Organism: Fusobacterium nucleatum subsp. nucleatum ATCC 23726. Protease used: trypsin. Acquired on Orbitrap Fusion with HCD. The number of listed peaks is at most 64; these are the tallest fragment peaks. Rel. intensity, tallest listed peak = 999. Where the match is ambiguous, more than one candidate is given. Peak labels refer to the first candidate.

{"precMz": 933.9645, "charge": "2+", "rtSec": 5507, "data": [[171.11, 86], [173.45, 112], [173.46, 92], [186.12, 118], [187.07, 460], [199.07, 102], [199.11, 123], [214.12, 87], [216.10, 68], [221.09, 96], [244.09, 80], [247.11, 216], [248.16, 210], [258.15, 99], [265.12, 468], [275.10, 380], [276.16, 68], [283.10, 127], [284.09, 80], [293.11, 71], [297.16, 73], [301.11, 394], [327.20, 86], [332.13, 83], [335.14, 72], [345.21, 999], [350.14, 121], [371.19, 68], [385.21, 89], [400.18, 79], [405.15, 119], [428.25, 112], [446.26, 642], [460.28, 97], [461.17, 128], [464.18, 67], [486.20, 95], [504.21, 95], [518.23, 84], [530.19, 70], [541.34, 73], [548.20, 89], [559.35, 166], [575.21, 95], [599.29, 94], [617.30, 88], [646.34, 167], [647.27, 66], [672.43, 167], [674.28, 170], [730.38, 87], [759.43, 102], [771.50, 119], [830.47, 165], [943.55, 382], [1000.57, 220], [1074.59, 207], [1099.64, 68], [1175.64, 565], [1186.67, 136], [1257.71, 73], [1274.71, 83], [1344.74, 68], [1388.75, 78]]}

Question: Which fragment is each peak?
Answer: 248.16: y2+, 345.21: y3+, 446.26: y4+, 559.35: y5+, 672.43: y6+, 771.50: y7+, 943.55: y9+, 1074.59: y10+, 1175.64: y11+, 1274.71: y12+, 1388.75: y13+, 293.11: b2+, 350.14: b3+, 327.20: y3-H2O+, 428.25: y4-H2O+, 541.34: y5-H2O+, 275.10: b2-H2O+, 332.13: b3-H2O+, 461.17: b4-H2O+, 575.21: b5-H2O+, 674.28: b6-H2O+, 265.12: a2+, 171.11: internal TP-CO, 186.12: internal NV-CO, 187.07: internal GE, 199.11: internal TP, 214.12: internal NV, 216.10: internal EN-CO, 244.09: internal EN, 283.10: internal GEN-H2O, 301.11: internal GEN, 385.21: internal GDVL, 400.18: internal GENV, 405.15: internal TMGD, 464.18: internal YGEN

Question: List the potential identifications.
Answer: EYGENVTMGDVLLTPTK - 99%
Probably co-isolated: YGNTSSASVGIALGEAIEK, 2+, precursor 933.97. Ions: 221.09: b2+, 276.16: y2+, 335.14: b3+, 460.28: y4+, 646.34: y6+, 759.43: y7+, 830.47: y8+, 1000.57: y10+, 1099.64: y11+, 1186.67: y12+, 1257.71: y13+, 1344.74: y14+